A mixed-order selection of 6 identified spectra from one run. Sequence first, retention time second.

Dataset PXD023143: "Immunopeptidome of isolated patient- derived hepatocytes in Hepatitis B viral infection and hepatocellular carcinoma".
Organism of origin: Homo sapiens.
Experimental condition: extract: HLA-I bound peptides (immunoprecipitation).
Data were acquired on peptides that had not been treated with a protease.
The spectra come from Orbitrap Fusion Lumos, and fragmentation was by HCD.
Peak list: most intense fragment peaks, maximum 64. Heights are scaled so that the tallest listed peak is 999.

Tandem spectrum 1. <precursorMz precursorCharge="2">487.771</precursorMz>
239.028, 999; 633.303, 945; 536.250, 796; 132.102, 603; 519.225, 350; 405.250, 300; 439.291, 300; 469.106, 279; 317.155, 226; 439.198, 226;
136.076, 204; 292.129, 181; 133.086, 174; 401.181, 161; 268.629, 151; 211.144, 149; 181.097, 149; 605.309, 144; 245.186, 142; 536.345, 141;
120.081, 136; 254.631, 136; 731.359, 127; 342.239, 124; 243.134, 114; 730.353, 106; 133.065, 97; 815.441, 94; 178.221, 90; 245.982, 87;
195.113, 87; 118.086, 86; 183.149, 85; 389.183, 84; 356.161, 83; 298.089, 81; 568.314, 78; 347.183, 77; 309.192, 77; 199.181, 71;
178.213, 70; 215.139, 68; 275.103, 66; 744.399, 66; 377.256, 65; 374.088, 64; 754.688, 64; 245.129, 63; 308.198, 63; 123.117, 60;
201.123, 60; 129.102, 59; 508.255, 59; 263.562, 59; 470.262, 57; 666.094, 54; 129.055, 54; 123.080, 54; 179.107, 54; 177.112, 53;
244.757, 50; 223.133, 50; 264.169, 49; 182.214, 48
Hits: {"YQFPPPLI": "firm"}
Peak annotations: 120.081 (imm. F), 132.102 (y1), 136.076 (imm. Y), 183.149 (internal-PL-CO), 195.113 (internal-PP), 211.144 (internal-PL), 245.129 (internal-FP), 245.186 (y2), 275.103 (b2-NH3), 292.129 (b2), 308.198 (internal-PPL), 342.239 (y3), 405.250 (internal-PPPL), 439.198 (b3), 439.291 (y4), 508.255 (a4), 519.225 (b4-NH3), 536.250 (b4), 536.345 (y5), 605.309 (a5), 633.303 (b5), 730.353 (b6)
tR = 90.8 min

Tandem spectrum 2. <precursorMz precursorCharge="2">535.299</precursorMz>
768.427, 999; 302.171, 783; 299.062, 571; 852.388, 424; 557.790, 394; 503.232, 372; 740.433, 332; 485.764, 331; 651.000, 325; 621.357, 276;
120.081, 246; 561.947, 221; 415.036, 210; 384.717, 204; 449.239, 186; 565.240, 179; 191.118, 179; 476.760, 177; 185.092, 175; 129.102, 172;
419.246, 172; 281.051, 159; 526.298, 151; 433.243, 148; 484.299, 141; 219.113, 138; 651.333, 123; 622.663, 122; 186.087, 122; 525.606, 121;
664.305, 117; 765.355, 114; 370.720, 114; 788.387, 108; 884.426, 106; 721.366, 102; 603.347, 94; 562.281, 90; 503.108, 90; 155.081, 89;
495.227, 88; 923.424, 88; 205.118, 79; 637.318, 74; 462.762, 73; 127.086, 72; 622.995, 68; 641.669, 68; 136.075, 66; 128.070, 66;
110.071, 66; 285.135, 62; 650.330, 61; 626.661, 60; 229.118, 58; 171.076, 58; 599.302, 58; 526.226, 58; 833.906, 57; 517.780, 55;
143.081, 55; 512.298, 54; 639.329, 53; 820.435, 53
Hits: {"AQRKHFPSV": "firm"}
Peak annotations: 110.071 (imm. H), 120.081 (imm. F), 205.118 (y2), 302.171 (y3), 384.717 (b6 2+), 433.243 (b7 2+), 449.239 (y4), 476.760 (b8 2+), 484.299 (b4), 526.298 (precursor-H2O 2+), 603.347 (b5-H2O), 621.357 (b5), 740.433 (a6), 768.427 (b6)
Apparently also in the isolation window: FASTVNREM[+15.9949] (2+), giving 219.113 (b2), 565.240 (y4), 664.305 (y5), 765.355 (y6), 852.388 (y7), 923.424 (y8)
tR = 28.9 min

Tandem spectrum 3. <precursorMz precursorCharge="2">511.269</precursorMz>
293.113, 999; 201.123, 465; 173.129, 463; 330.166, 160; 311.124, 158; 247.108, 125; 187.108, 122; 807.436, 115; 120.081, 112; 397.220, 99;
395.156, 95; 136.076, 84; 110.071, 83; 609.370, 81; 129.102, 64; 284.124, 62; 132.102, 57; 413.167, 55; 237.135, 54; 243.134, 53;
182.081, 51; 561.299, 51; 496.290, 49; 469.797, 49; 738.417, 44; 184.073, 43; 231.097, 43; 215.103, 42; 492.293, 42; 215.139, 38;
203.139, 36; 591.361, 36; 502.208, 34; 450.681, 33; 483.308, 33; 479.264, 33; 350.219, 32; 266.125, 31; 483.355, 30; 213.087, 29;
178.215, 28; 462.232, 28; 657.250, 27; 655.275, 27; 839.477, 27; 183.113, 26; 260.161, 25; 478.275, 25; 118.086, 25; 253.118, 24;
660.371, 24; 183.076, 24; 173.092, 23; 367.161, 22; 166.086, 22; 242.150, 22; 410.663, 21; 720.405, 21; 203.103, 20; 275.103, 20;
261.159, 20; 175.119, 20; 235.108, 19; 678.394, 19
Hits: {"[-17.0265]-QATELVHQL": "firm"}
Peak annotations: 110.071 (imm. H), 132.102 (y1), 183.076 (b2), 242.150 (y2-H2O), 243.134 (y2-NH3), 260.161 (y2), 284.124 (b3), 395.156 (b4-H2O), 397.220 (y3), 413.167 (b4), 478.275 (y4-H2O), 479.264 (y4-NH3), 496.290 (y4), 609.370 (y5), 720.405 (y6-H2O), 738.417 (y6)
tR = 69.8 min

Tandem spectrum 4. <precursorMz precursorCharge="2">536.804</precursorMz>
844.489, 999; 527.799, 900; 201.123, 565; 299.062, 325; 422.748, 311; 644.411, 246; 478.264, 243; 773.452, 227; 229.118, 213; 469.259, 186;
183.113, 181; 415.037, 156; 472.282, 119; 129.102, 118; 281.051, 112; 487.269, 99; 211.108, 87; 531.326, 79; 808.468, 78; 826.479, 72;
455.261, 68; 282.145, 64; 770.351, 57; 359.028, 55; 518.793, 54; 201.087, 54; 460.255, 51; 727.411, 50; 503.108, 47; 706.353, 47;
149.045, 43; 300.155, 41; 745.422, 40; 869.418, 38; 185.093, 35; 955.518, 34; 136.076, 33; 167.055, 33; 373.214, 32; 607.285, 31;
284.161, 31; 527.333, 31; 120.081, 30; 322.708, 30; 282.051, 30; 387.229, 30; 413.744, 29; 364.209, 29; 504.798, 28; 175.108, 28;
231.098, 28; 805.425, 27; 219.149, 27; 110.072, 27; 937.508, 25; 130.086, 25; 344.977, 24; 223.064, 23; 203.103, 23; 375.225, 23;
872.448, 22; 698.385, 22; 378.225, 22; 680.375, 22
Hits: {"EVAELRKEV": "firm"}
Peak annotations: 201.087 (internal-AE), 201.123 (a2), 211.108 (b2-H2O), 229.118 (b2), 282.145 (b3-H2O), 300.155 (b3), 322.708 (y5 2+), 375.225 (y3), 378.225 (y6-H2O 2+), 387.229 (y6 2+), 413.744 (b7 2+), 422.748 (y7 2+), 469.259 (b8-H2O 2+), 472.282 (y8 2+), 478.264 (b8 2+), 527.333 (internal-ELRK), 527.799 (precursor-H2O 2+), 531.326 (y4), 644.411 (y5), 680.375 (b6-H2O), 698.385 (b6), 773.452 (y6), 808.468 (b7-H2O), 826.479 (b7), 844.489 (y7), 937.508 (b8-H2O), 955.518 (b8)
tR = 35.8 min

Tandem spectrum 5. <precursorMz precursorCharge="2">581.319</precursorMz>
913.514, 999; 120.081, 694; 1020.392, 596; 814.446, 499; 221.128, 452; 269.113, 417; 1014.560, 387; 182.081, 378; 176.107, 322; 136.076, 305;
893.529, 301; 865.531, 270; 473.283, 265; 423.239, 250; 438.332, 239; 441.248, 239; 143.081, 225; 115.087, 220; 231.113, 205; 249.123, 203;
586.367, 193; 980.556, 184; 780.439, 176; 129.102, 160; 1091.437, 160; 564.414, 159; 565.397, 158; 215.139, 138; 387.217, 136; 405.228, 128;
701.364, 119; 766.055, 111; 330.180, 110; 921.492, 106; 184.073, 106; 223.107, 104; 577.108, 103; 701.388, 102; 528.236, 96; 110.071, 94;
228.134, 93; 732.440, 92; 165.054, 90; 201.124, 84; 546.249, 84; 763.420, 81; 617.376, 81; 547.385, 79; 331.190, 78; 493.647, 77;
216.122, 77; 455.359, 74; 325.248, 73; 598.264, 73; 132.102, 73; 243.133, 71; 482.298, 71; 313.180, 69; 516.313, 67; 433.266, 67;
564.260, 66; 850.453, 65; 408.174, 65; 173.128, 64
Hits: {"FTVIRYISY": "firm"}
Peak annotations: 120.081 (imm. F), 136.076 (imm. Y), 173.128 (internal-TV-CO), 182.081 (y1), 201.124 (internal-TV), 221.128 (a2), 231.113 (b2-H2O), 249.123 (b2), 269.113 (y2), 330.180 (b3-H2O), 617.376 (b5), 701.364 (y5), 763.420 (b6-NH3), 780.439 (b6), 814.446 (y6), 865.531 (a7), 893.529 (b7), 913.514 (y7), 980.556 (b8), 1014.560 (y8)
tR = 72.3 min

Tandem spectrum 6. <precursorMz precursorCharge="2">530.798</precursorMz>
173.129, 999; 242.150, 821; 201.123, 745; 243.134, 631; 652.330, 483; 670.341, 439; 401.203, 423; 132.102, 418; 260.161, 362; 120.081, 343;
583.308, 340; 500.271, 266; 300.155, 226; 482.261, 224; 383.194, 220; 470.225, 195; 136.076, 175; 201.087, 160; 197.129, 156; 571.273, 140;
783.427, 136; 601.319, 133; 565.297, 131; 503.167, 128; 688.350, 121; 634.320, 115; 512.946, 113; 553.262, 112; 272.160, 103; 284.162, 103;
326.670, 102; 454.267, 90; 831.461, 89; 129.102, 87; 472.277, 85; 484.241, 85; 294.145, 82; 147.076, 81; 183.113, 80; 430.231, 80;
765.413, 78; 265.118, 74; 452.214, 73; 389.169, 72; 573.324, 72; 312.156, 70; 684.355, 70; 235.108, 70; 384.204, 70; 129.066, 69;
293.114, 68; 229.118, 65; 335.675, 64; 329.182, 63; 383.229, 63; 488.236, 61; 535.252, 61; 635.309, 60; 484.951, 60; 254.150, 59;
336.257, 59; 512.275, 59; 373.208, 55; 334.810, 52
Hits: {"TVAEVTSIQL": "firm"}
Peak annotations: 132.102 (y1), 173.129 (a2), 183.113 (b2-H2O), 201.087 (internal-AE), 201.123 (b2), 229.118 (internal-EV), 242.150 (y2-H2O), 243.134 (y2-NH3), 254.150 (b3-H2O), 260.161 (y2), 272.160 (b3), 300.155 (internal-VAE), 329.182 (internal-SIQ), 373.208 (a4), 383.194 (b4-H2O), 401.203 (b4), 430.231 (internal-TSIQ), 472.277 (a5), 482.261 (b5-H2O), 500.271 (b5), 573.324 (a6), 583.308 (b6-H2O), 601.319 (b6), 670.341 (b7-H2O), 688.350 (b7), 783.427 (b8-H2O)
tR = 72.4 min